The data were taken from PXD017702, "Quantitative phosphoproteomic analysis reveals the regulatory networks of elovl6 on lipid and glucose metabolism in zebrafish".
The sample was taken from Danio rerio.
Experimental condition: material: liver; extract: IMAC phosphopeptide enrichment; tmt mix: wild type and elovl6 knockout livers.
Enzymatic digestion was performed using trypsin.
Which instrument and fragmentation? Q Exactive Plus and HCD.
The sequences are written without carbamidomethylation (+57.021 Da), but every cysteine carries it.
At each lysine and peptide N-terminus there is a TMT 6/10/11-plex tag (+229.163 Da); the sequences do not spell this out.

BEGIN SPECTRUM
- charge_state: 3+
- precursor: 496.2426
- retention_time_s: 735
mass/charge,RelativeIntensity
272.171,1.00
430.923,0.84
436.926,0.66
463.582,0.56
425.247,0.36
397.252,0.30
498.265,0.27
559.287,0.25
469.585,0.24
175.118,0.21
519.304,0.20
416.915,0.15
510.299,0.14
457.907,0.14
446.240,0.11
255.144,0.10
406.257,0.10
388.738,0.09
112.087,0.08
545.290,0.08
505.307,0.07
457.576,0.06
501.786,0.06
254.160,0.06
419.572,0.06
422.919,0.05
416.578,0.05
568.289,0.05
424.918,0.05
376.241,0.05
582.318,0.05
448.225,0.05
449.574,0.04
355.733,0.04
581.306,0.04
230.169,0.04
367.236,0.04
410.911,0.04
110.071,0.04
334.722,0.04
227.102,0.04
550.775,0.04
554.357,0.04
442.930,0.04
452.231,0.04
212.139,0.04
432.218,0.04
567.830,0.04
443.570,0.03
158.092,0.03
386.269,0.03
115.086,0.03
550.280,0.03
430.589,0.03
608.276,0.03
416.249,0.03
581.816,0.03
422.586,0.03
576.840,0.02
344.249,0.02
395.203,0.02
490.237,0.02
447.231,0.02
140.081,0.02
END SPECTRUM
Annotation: 272.171: y2; 463.582: parent-H3PO4 3+; 498.265: y4; 559.287: b7-H3PO4 2+; 175.118: y1; 446.240: b5-H3PO4 2+; 255.144: y2-NH3; 112.087: imm R-NH3; 254.160: y2-H2O; 355.733: b4-H3PO4 2+; 581.306: y5-H3PO4; 230.169: intact tag; 554.357: b3-H3PO4; 158.092: y1-NH3; 386.269: b1; 608.276: b7 2+; 490.237: parent-H2O 3+
Putative peptide: RVS[Phospho]RT[Phospho]PEPR, near certain, 99%
Mass error: +0.2 ppm
Bonds covered: 4 of 8
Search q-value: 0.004
Protein match: Serine/arginine repetitive matrix protein 1 (srrm1, E7F1X7)
Location: 764-772
Species: Danio rerio
Measured neutral mass: 1485.706 Da